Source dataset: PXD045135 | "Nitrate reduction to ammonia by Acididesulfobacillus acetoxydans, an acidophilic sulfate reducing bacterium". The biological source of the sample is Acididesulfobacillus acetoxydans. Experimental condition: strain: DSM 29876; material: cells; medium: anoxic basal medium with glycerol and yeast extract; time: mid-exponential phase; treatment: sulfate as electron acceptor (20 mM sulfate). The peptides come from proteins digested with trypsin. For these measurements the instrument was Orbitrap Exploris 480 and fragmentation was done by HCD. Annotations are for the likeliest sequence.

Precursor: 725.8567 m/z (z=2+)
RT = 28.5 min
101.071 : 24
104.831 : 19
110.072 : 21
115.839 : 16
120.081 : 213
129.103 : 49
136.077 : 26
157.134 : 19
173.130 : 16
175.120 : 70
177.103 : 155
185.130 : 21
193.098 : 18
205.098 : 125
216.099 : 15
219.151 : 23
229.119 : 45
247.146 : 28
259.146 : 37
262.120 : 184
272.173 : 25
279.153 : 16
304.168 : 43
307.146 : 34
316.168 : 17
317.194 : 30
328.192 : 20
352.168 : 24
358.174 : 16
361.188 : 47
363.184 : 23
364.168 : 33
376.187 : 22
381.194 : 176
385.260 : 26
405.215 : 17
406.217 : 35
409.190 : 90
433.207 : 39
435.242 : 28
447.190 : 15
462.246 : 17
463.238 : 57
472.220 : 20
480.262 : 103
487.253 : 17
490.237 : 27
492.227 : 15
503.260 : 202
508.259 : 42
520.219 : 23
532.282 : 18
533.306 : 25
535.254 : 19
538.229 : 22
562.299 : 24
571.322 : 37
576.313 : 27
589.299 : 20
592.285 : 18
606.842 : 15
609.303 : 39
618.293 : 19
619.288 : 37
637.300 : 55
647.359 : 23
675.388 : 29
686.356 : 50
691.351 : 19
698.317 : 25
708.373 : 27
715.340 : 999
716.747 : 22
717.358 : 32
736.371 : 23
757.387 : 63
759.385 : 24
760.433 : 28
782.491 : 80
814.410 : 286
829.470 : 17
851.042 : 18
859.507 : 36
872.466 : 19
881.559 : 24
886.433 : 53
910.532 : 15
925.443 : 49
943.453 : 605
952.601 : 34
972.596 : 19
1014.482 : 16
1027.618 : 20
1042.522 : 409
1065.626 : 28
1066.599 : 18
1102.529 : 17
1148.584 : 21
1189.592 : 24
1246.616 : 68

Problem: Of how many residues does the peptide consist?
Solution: It contains 14 residues.

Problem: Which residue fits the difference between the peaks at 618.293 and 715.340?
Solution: The gap equals 97.047 and corresponds to proline (P), which has a residue mass of 97.053.

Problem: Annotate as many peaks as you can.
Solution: 175.120 y1, 317.194 y3, 503.260 y5, 618.293 y6, 715.340 y7, 358.174 y7²⁺, 814.410 y8, 943.453 y9, 1042.522 y10, 1189.592 y11, 1246.616 y12, 205.098 b2, 262.120 b3, 409.190 b4, 508.259 b5, 637.300 b6, 736.371 b7, 698.317 y7-NH3, 925.443 y9-H2O, 619.288 b6-H2O, 177.103 a2, 381.194 a4, 480.262 a5, 609.303 a6, 708.373 a7, 219.151 int FV-CO, 229.119 int VE, 247.146 int FV, 304.168 int GFV, 352.168 int FGF, 376.187 int FVE, 433.207 int GFVE, 120.081 imm(F)

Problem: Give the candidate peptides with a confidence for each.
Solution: GFGFVEVPDGEAAR (99%)

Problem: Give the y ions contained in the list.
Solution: y1, y3, y5, y6, y7, y8, y9, y10, y11 and y12.